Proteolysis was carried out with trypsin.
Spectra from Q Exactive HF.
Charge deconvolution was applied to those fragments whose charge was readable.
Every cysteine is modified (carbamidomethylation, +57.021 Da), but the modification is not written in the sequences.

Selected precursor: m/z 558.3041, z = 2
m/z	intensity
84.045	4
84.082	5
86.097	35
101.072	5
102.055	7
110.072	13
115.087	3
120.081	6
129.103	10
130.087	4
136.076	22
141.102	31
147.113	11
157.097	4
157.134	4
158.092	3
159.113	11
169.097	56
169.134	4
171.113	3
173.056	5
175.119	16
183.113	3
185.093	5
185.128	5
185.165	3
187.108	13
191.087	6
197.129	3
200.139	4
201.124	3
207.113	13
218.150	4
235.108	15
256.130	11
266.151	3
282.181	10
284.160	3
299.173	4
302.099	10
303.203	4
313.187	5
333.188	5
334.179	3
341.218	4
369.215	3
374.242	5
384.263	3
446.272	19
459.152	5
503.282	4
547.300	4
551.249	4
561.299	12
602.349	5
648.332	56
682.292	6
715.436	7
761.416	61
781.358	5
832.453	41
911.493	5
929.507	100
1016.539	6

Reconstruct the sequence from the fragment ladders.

The precursor, m/z 558.3041 with charge state 2+, has neutral mass 1114.594 Da.

Starting from water plus a proton (19.018), the y series reads from the C-terminus:
y1 175.119: +156.101 = R
y3 333.188: +158.069 = a mass that would fit A + S, or G + T
y4 446.272: +113.084 = L/I
y5 561.299: +115.027 = D
y6 648.332: +87.033 = S
y7 761.416: +113.084 = L/I
y8 832.453: +71.037 = A
y9 929.507: +97.054 = P
y10 1016.539: +87.032 = S
Step from the last y ion to MH+: 99.06 = V

Start at 1.007 (a proton) and follow the b series from the N-terminus:
b2 187.108: +186.101 = a mass that would fit S + V
b3 284.160: +97.052 = P

Sequence with mass gaps: VSPALSDL(158.069 Da)R. Leu and Ile weigh the same, so both are written L.

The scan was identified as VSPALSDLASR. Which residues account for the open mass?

AS weighs 158.069, for the gap of 158.069.
Calculated mass 1114.598 Da; observed 1114.594 Da.

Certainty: 0.99
Ion assignments: 929.507 is y9, 761.416 is y7, 169.097 is b2-H2O, 648.332 is y6, 832.453 is y8, 86.097 is immonium L/I, 446.272 is y4, 175.119 is y1, 187.108 is b2, 561.299 is y5, 159.113 is a2, 256.130 is internal-SPA, 282.181 is internal-PAL, 1016.539 is y10, 333.188 is y3, 185.128 is internal-AL, 911.493 is y9-H2O, 185.093 is internal-SP, 157.134 is internal-AL-CO, 157.097 is internal-SP-CO, 369.215 is internal-SPAL, 284.160 is b3, 183.113 is internal-LS-H2O, 201.124 is internal-LS, 158.092 is y1-NH3, 266.151 is b3-H2O